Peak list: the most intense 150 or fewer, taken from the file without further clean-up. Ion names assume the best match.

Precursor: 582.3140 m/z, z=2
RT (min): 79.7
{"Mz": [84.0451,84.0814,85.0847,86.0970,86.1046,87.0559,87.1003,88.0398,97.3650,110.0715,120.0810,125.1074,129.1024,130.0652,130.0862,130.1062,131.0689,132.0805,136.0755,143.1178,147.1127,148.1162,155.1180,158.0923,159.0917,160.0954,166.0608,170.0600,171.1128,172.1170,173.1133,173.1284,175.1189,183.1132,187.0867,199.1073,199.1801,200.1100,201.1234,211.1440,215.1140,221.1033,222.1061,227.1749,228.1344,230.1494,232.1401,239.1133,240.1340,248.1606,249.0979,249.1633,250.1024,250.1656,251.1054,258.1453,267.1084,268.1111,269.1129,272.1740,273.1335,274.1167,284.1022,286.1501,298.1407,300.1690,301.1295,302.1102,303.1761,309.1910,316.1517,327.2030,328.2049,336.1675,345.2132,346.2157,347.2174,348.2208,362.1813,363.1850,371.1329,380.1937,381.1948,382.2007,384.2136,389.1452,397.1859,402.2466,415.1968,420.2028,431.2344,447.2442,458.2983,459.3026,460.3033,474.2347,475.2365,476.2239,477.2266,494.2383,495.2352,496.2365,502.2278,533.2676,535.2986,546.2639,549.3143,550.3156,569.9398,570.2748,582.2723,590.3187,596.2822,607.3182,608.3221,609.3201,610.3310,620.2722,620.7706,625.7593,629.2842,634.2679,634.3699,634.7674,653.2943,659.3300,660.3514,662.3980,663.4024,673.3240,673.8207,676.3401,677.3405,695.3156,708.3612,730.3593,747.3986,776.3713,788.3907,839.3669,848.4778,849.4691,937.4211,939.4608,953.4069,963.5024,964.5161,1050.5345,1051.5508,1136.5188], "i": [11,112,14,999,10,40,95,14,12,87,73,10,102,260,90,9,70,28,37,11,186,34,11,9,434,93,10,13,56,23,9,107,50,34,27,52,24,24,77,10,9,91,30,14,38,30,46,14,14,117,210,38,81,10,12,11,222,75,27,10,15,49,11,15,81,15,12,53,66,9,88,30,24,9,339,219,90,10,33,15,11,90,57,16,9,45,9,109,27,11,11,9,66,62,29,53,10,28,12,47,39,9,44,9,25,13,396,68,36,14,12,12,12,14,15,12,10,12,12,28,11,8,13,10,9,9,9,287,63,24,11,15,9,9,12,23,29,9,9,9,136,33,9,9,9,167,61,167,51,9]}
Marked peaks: 175.1189 is y1 +R, 232.1401 is y2 +G, 303.1761 is y3 +A, 402.2466 is y4 +V, 549.3143 is y5 +F, 662.3980 is y6 +L, 848.4778 is y7 +W, 963.5024 is y8 +D, 1050.5345 is y9 +S, 201.1234 is b2 +LS, 316.1517 is b3 +D, 502.2278 is b4 +W, 158.0923 is y1-NH3, 215.1140 is y2-NH3, 286.1501 is y3-NH3, 183.1132 is b2-H2O, 298.1407 is b3-H2O, 173.1284 is a2, 474.2347 is a4, 143.1178 is int(VA-CO), 171.1128 is int(VA), 228.1344 is int(VAG), 272.1740 is int(WL-CO), 300.1690 is int(WL), 371.1329 is int(SDW-H2O), 389.1452 is int(SDW), 415.1968 is int(DWL), 86.0970 is imm L/I, 88.0398 is imm D, 120.0810 is imm F, 159.0917 is imm W, 87.1003 is imm L/I M+1, 160.0954 is imm W M+1, 475.2365 is a4 M+1, 550.3156 is y5 M+1, 663.4024 is y6 M+1
Sequence: LSDWLFVAGR
How sure: high
Also possible: n/a
Mods: none; Monoisotopic mass: 1162.6135 Da; Error: -0.0 ppm; Explained intensity: 48%; Backbone bonds with an ion: 9 of 9; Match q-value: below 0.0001; Protein match: Corrinoid adenosyltransferase (Pden_2549, A1B542); Protein positions: 163-172; Stretches of unproven order: none

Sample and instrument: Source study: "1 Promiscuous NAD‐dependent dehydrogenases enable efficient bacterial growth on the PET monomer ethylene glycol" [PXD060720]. The analysed material came from Paracoccus denitrificans SD1. Experimental condition: material: cells. Enzyme: trypsin. Fragmentation by HCD; spectra measured on Orbitrap Exploris 480.